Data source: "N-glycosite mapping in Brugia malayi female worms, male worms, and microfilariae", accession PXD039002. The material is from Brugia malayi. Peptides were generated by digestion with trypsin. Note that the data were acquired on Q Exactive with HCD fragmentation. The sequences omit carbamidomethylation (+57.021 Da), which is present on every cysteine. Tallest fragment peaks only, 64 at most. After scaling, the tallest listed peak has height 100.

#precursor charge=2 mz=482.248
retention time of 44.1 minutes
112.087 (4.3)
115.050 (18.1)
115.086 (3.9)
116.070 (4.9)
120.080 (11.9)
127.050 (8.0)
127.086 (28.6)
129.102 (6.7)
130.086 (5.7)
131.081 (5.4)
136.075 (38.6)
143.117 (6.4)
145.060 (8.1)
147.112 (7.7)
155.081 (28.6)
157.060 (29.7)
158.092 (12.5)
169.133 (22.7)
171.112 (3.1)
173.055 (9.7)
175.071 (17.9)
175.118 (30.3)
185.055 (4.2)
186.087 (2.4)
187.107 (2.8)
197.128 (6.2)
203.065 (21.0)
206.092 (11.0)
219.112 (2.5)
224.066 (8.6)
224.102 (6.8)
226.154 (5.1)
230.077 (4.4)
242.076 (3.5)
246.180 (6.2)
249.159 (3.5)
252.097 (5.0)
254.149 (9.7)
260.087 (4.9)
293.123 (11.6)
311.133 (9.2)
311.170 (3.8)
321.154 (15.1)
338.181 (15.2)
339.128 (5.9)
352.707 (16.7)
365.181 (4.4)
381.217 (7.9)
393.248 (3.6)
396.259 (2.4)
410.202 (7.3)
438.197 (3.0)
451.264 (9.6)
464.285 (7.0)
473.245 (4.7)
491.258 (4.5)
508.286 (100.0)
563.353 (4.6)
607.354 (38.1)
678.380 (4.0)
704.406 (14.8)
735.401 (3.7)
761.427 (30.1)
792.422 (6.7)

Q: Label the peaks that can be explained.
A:
508.286 → y4
136.075 → Imm-Y
607.354 → y5
175.118 → y1
761.427 → y7
127.086 → int GP-CO
155.081 → int GP
169.133 → int PV-CO
203.065 → b2
175.071 → a2
352.707 → y6++
338.181 → y2
321.154 → y2-NH3
704.406 → y6
158.092 → y1-NH3
254.149 → int GPV
173.055 → int DG
451.264 → y3
145.060 → int DG-CO
381.217 → y7++
143.117 → int GL-CO
197.128 → int PV
339.128 → b4-H2O
260.087 → b3
473.245 → precursor-H2O++
491.258 → y4-NH3
112.087 → Imm-R-NH3
185.055 → b2-H2O
311.170 → int GPVG
242.076 → b3-H2O
171.112 → int GL
438.197 → b5-H2O

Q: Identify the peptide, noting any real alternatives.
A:
1. SDGPVGLYR [99%]

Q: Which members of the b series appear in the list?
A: b2 and b3.

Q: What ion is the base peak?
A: m/z 508.286 corresponds to y4, i.e. the last 4 residues (GLYR), charge 1+.

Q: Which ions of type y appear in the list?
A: y1, y2, y3, y4, y5, y6 and y7.

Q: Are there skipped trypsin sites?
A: Count: 0.